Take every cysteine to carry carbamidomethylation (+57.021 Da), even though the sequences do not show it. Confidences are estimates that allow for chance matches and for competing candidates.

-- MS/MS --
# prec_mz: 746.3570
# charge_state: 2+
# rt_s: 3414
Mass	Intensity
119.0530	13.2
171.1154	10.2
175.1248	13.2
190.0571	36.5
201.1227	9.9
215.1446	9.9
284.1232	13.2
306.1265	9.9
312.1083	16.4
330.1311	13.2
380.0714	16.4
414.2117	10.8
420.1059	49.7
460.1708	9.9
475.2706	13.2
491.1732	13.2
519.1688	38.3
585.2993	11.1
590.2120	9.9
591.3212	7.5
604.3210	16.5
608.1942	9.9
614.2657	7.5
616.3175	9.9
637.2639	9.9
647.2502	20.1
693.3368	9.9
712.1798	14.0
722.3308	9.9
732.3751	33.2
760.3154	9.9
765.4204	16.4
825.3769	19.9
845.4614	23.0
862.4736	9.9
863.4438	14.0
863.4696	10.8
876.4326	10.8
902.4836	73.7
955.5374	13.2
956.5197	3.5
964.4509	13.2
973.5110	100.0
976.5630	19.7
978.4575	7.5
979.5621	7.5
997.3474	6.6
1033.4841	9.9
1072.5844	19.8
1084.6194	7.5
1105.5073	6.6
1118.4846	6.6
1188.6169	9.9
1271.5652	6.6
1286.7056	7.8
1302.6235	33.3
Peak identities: 475.2706 [y5] | 732.3751 [y7] | 845.4614 [y8] | 902.4836 [y9] | 973.5110 [y10] | 1072.5844 [y11] | 1302.6235 [y13] | 420.1059 [b3] | 519.1688 [b4] | 590.2120 [b5] | 760.3154 [b7] | 585.2993 [y12-H2O²⁺] | 171.1154 [int(VA)] | 330.1311 [int(DDV)]
Suggested sequence: (ac)-M(ox)DDVAGLQEAAGTR, near certain, 99%
PTMs: acetylation on the N-terminus and oxidation on M1
Elemental formula: C59H98N18O25S
Calculated mass: 1490.6671 Da
Matched intensity: 47%
Bond coverage: 7 of 13
Residues whose order the peaks leave open: Q8-E9, A10-R14

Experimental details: The sample under study is from Arabidopsis thaliana. The protease used was trypsin. The spectra were recorded on TripleTOF 5600.